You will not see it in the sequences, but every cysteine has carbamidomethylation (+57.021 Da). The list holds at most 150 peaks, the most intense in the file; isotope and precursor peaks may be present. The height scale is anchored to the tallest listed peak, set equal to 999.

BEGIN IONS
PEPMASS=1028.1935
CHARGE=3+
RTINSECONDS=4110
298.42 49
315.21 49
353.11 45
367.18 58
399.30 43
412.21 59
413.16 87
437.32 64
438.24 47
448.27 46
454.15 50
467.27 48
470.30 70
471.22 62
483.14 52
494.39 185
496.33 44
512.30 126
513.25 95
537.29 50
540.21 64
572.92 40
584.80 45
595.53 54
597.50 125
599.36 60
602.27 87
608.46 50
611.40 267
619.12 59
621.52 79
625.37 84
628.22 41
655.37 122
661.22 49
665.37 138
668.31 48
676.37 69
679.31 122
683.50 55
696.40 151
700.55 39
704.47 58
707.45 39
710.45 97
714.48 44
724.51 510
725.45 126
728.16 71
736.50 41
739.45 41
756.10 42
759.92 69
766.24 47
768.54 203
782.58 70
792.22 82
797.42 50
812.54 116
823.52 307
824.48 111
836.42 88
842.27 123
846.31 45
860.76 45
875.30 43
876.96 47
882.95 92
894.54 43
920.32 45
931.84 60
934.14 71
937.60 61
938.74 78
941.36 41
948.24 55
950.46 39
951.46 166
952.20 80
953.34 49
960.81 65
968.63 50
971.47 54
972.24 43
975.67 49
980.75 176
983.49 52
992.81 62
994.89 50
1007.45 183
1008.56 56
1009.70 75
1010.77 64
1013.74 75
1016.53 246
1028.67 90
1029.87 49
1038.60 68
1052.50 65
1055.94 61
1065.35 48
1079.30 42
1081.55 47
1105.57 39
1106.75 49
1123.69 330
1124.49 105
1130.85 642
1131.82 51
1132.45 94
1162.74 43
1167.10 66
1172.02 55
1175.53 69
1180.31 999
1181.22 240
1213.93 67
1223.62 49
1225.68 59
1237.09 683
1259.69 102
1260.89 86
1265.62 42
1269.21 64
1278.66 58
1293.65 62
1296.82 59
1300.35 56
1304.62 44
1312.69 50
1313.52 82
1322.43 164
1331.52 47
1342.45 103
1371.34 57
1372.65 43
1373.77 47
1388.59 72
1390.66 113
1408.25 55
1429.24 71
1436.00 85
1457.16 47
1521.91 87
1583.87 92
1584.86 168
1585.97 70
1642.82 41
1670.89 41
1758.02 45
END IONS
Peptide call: VLVEGLIVNDAPVDQGQVWVDHASAAVSHG, 90%
Formula: C136H212N38O44
Cleavages seen: 9 of 29
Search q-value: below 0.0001
Fragment ions: y4+ (399.30); y5+ (470.30); b6+ (611.40); b7+ (724.51); b7+ iso1 (725.45); b8+ (823.52); b8+ iso1 (824.48); y9+ (836.42); b9+ (937.60); y10+ (951.46); y19++ (980.75); b11+ (1123.69); b11+ iso1 (1124.49); y22++ (1130.85); y23++ (1180.31); y24++ (1237.09); b28++ or y28++ (1436.00)

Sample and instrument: The analysed material came from Cutibacterium granulosum DSM 20700. Cleaved with trypsin. Instrument = Orbitrap Fusion Lumos; fragmentation = CID. Fragment m/z values are accurate only to about 0.5.